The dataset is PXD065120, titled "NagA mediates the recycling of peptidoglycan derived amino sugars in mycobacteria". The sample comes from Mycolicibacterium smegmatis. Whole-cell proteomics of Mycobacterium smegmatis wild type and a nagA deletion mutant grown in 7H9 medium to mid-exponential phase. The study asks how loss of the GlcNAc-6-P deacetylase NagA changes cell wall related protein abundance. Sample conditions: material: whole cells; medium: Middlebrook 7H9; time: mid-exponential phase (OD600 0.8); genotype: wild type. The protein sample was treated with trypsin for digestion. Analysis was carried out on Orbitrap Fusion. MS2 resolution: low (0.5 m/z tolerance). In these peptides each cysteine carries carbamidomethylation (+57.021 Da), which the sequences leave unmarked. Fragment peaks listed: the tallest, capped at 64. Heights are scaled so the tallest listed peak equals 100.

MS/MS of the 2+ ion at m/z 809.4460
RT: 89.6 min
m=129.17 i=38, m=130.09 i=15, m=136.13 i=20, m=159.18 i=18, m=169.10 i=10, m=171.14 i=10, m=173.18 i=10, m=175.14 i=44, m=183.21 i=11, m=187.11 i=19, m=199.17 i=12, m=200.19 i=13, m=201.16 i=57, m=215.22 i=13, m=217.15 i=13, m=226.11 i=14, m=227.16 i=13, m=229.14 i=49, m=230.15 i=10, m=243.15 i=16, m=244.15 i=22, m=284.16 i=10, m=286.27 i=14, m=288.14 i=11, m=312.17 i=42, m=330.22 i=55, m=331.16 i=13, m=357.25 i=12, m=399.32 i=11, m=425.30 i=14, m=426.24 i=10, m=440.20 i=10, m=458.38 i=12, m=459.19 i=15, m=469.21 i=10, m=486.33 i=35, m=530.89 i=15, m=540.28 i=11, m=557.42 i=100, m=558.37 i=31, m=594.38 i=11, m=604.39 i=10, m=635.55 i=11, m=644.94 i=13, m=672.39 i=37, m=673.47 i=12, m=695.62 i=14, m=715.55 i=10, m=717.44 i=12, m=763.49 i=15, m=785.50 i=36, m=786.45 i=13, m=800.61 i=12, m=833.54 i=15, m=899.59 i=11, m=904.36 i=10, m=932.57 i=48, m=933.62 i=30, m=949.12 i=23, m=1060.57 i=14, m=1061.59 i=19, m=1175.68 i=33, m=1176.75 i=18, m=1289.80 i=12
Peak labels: 175.14 y1, 201.16 a2, 229.14 b2, 288.14 y2, 312.17 b3-H2O, 330.22 b3, 425.30 b4-H2O, 486.33 y4, 530.89 y9++, 540.28 b5-H2O, 557.42 y5, 644.94 y11++, 672.39 y6, 673.47 y6 M+1, 695.62 y12++, 785.50 y7, 786.45 y7 M+1, 800.61 parent-H2O++, 833.54 b7, 932.57 y8, 933.62 y8 M+1, 1060.57 y9, 1061.59 b9, 1175.68 y10, 1176.75 y10 M+1
Proposed sequence: DLTLDKFIDAPTLR
Confidence in the match: very high, 99%
Modified residues: none; Molecular formula: C73H120N18O23; Calculated monoisotopic mass: 1616.8774 Da; Cleavages seen: 11 of 13; Organism: Mycolicibacterium smegmatis; Precursor neutral mass: 1616.877 Da